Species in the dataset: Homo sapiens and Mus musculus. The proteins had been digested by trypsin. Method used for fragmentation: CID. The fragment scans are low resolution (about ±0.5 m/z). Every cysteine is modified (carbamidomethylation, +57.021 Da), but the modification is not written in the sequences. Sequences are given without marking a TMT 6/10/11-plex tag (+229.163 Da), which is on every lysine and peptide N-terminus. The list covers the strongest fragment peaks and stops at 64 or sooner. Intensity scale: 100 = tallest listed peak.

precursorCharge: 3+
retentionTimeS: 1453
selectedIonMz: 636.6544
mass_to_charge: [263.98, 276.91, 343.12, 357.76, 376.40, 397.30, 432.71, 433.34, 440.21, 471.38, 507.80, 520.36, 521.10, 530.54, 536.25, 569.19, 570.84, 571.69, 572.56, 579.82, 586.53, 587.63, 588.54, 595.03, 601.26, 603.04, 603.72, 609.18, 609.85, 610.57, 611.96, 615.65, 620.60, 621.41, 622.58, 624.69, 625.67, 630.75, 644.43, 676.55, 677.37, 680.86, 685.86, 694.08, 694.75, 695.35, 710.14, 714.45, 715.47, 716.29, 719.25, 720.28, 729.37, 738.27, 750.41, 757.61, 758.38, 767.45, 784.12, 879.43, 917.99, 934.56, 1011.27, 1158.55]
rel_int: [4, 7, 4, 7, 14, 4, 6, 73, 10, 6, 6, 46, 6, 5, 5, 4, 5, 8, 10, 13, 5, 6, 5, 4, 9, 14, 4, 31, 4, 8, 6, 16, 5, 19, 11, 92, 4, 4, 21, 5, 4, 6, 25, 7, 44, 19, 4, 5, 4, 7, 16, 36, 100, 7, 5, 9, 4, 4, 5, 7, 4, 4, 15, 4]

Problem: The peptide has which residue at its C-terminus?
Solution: K, that is, lysine.

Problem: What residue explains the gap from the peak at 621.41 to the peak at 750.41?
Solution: The spacing comes out at 129.00. That corresponds to glutamate (E), residue mass 129.04.

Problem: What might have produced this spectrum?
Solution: LQTM(+15.99)YEM(+15.99)ETSGK 99%

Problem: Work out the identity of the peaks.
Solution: {"376.40": "y(1)", "433.34": "y(2)", "520.36": "y(3)", "621.41": "y(4)", "750.41": "y(5)", "471.38": "b(2)", "572.56": "b(3)", "1158.55": "b(7)", "579.82": "b(7)²⁺", "644.43": "b(8)²⁺", "694.75": "b(9)²⁺", "440.21": "y(6)-H2O²⁺", "685.86": "b(9)-H2O²⁺", "729.37": "b(10)-H2O²⁺", "719.25": "b(4) or y(10)²⁺"}